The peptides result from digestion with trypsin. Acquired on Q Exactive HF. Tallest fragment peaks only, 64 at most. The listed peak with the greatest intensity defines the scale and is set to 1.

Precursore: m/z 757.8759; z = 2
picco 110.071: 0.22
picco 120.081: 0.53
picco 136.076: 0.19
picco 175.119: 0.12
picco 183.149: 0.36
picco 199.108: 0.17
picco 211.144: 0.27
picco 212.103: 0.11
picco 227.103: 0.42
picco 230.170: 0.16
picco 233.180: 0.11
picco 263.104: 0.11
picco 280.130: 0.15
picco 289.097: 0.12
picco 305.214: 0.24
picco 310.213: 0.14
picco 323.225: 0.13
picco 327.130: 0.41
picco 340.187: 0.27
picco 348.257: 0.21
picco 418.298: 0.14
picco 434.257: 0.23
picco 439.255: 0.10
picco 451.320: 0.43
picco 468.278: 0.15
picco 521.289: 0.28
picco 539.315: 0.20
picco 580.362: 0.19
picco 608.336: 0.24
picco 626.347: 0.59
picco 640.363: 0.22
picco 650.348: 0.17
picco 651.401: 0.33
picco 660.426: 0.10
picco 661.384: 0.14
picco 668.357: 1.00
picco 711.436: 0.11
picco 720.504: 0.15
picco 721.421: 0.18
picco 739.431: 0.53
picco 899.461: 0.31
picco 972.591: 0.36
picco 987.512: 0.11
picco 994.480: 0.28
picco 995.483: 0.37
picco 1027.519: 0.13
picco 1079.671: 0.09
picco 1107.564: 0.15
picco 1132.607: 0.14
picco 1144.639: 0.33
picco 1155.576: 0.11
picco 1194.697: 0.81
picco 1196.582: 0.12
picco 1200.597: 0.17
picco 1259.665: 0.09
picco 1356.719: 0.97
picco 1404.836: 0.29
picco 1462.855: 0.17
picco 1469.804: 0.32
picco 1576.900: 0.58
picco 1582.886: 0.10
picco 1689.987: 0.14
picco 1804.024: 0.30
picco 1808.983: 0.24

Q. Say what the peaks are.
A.
- 120.081: imm F
- 263.104: y2-NH3
- 280.130: y2
- 305.214: tag ion
- 434.257: b1
- 521.289: b2
- 640.363: a3
- 650.348: b3-H2O
- 668.357: b3
- 994.480: b6
- 1107.564: b7

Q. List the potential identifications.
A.
* [TMTpro]-ESFPNDLQFN (confidence 99%)